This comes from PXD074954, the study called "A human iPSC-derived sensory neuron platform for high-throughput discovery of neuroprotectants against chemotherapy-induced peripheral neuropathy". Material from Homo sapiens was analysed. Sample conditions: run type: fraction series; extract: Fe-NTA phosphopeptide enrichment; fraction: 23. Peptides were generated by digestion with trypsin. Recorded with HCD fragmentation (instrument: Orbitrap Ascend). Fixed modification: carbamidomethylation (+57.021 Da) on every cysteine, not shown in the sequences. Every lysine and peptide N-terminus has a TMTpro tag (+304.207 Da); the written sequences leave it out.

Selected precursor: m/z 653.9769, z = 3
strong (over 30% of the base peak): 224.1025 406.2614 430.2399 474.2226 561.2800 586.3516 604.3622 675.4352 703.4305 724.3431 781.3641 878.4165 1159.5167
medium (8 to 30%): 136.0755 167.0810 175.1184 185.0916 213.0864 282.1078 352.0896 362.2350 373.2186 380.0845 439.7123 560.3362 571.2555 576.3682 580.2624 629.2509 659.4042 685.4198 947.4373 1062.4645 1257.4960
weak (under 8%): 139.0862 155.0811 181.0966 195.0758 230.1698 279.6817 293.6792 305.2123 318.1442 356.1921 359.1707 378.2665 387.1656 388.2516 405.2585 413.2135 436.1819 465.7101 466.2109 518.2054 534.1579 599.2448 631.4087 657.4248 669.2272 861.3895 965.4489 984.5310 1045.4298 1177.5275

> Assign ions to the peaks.
136.0755 imm(Y) | 155.0811 PG internal | 175.1184 y1 | 185.0916 PD-CO internal | 213.0864 PD internal | 305.2123 cleaved tag | 318.1442 PGY internal | 356.1921 y3-NH3 | 373.2186 y3 | 378.2665 a1 | 380.0845 PDS[Phospho] internal | 406.2614 b1 | 413.2135 y4-NH3 | 430.2399 y4 | 439.7123 y8 2+ | 474.2226 y9-H3PO4 2+ | 534.1579 PDS[Phospho]PG internal | 561.2800 y5 | 576.3682 a3 | 580.2624 y11-H3PO4 2+ | 586.3516 b3-H2O | 604.3622 b3 | 629.2509 y11 2+ | 675.4352 a4 | 685.4198 b4-H2O | 703.4305 b4 | 724.3431 y6 | 781.3641 y7 | 861.3895 y8-NH3 | 878.4165 y8 | 947.4373 y9-H3PO4 | 984.5310 b7-H3PO4 | 1062.4645 y10-H3PO4 | 1159.5167 y11-H3PO4 | 1257.4960 y11

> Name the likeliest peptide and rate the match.
TPTVPDS[Phospho]PGYMGPTR 99%